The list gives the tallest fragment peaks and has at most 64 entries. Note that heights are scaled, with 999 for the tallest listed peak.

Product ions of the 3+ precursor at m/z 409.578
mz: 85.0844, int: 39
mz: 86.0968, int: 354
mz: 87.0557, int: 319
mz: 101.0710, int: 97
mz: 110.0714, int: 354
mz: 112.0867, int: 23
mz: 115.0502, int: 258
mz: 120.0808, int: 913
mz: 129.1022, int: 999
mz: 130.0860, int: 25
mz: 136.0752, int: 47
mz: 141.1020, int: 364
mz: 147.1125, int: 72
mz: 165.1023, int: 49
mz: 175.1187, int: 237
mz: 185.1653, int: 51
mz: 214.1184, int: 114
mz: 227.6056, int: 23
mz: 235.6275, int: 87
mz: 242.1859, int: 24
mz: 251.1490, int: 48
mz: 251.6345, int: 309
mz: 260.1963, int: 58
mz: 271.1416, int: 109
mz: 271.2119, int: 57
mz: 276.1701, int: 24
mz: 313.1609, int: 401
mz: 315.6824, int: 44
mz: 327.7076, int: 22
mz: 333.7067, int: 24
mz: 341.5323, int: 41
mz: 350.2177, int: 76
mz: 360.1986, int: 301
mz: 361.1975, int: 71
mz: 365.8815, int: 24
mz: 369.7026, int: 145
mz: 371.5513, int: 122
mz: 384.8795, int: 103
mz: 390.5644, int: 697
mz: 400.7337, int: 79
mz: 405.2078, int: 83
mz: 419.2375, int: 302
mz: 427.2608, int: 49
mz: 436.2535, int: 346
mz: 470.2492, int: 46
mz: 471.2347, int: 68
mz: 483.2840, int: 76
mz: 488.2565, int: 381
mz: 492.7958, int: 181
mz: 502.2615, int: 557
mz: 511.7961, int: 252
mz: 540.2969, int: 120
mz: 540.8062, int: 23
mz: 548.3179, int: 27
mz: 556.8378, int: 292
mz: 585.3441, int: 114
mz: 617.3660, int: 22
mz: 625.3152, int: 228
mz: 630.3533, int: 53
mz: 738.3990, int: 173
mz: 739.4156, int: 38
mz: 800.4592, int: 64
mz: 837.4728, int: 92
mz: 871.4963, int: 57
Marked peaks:
| m/z | ion |
|---|---|
| 86.0968 | imm. L/I |
| 112.0867 | imm. R-NH3 |
| 175.1187 | y1 |
| 251.6345 | y4++ |
| 315.6824 | y5++ |
| 400.7337 | y7++ |
| 405.2078 | y3 |
| 427.2608 | b3 |
| 436.2535 | y8++ |
| 492.7958 | y9++ |
| 502.2615 | y4 |
| 630.3533 | y5 |
| 800.4592 | y7 |
| 871.4963 | y8 |
Potential peptides:
  K[GG]LAGLKPTER (0.99)
Mods: a diglycine remnant of ubiquitin on K1
Elemental formula: C53H95N17O16
Calculated monoisotopic mass: 1225.7143 Da
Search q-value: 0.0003
Residues the ladder does not order: G4-L5, T8-E9

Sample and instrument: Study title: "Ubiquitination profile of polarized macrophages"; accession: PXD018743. The sample originates from Mus musculus. The sample: material: macrophages; treatment: vehicle (PBS); extract: K-ε-GG ubiquitin remnant peptide enrichment. Digestion of the proteins employed trypsin. Instrument used: Q Exactive. Fragmentation used: HCD.